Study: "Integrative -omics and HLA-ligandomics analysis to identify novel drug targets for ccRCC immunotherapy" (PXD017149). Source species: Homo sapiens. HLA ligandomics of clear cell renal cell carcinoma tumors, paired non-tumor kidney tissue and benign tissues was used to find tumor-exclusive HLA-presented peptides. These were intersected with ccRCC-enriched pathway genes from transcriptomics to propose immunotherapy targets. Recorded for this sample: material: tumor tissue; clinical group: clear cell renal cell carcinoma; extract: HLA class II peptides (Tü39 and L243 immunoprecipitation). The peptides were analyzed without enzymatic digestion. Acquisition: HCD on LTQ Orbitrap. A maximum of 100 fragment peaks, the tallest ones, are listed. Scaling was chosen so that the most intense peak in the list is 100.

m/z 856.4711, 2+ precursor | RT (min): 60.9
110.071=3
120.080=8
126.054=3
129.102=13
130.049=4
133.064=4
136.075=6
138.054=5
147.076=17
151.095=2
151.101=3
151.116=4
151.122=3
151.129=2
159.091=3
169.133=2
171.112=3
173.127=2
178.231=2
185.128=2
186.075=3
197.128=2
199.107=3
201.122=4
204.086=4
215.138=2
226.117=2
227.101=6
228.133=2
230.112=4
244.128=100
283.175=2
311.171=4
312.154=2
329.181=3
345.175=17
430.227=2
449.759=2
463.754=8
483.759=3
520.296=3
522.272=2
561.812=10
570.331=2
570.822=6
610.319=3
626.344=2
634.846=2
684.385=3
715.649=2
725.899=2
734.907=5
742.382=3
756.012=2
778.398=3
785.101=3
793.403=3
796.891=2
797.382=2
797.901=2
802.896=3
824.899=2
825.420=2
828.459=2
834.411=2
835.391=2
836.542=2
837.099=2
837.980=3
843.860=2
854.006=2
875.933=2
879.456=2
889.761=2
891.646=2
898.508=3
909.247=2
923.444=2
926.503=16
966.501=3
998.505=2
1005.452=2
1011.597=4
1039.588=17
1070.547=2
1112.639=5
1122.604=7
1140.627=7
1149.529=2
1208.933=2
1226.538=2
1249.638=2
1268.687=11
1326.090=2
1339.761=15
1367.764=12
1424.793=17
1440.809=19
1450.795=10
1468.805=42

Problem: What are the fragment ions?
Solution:
y1-NH3+	130.049
y1+	147.076
int TP-CO	171.112
int VT-CO	173.127
int LA	185.128
int TL-H2O	197.128
int TP	199.107
int VT	201.122
int TL	215.138
y2-H2O+	226.117
y2-NH3+	227.101
int QV	228.133
int TQ	230.112
y2+	244.128
a3+	329.181
y3+	345.175
int TQVT	430.227
b9++	463.754
b10++	520.296
b11-H2O++	561.812
b11++	570.822
b12++	634.846
b13++	684.385
b14-H2O++	725.899
b14++	734.907
b7+	742.382
a9+	898.508
b9+	926.503
a10+	1011.597
b10+	1039.588
a11+	1112.639
b11+	1140.627
b12+	1268.687
a13+	1339.761
b13+	1367.764
a14+	1440.809
b14-H2O+	1450.795
b14+	1468.805

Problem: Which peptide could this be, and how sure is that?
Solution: LQDRGATLALTQVTPQ
Confidence: very high, 99%

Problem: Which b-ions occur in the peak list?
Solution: b7, b9, b10, b11, b12, b13 and b14.

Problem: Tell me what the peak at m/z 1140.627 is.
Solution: m/z 1140.627 is b11+: the first 11 residues (LQDRGATLALT), charge 1+.

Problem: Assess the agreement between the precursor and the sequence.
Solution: The mass error is +0.7 ppm, as the calculated m/z is 856.4705.

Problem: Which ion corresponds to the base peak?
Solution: m/z 244.128, ion y2+, the last 2 residues (PQ), charge 1+.